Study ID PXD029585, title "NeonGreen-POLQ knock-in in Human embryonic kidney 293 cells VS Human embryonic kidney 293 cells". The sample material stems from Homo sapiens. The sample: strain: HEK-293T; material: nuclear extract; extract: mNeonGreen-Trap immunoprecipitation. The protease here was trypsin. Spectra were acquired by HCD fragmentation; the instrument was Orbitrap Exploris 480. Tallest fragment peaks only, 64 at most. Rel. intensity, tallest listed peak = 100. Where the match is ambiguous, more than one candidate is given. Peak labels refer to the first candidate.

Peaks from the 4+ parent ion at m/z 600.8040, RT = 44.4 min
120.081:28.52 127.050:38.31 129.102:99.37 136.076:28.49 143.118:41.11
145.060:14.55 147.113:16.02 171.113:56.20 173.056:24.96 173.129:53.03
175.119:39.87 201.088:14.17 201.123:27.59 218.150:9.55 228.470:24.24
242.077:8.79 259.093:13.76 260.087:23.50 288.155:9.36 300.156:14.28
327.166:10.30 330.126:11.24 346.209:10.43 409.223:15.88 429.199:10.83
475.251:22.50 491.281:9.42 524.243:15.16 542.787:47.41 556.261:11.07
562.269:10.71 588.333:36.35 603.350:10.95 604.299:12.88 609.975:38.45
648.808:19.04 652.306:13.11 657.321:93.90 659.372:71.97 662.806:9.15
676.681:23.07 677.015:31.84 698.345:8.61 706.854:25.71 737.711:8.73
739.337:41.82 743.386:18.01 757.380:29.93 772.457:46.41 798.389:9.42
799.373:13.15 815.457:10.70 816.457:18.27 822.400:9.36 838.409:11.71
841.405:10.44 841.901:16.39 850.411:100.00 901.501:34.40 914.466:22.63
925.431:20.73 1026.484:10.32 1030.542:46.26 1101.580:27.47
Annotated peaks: y1 +R = 175.119 | y8^2+ = 491.281 | y9^2+ +C = 542.787 | y11^2+ +ND = 657.321 | y12^2+ +V = 706.854 | y13^2+ +T = 757.380 | y15^2+ +GE = 850.411 | y16^2+ +K = 914.466 | y16^3+ = 609.975 | y18^3+ +SL = 676.681 | y20^3+ +SL = 743.386 | b2 +GD = 173.056 | b3 +S = 260.087 | y11-17^2+ = 648.808 | y12-17^2+ = 698.345 | y15-18^2+ = 841.405 | y15-17^2+ = 841.901 | b3-18 = 242.077 | b20-18^2+ = 1026.484 | a2 = 145.060 | internal-SLS = 288.155 | y18^3+ M+1 = 677.015
Leading candidate: GDSLSLKGETVNDCHAEIISRR
Certainty: 99%
Modifications: none | Elemental formula: C98H166N32O36S | Mass error: +0.2 ppm | Explained intensity: 38% | Cleavages seen: 11 of 21 | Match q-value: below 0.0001 | Observed mass: 2399.187 Da | Residues whose order the peaks leave open: G1-D2, S5-L6, G8-E9, N12-D13, H15-R21
Likely interfering peptide: NPM[Oxidation]YIHTSVSQDFSR [z=3] - y4 = 524.243 | y5 = 652.306 | y6 = 739.337 | y7 = 838.409 | y8 = 925.431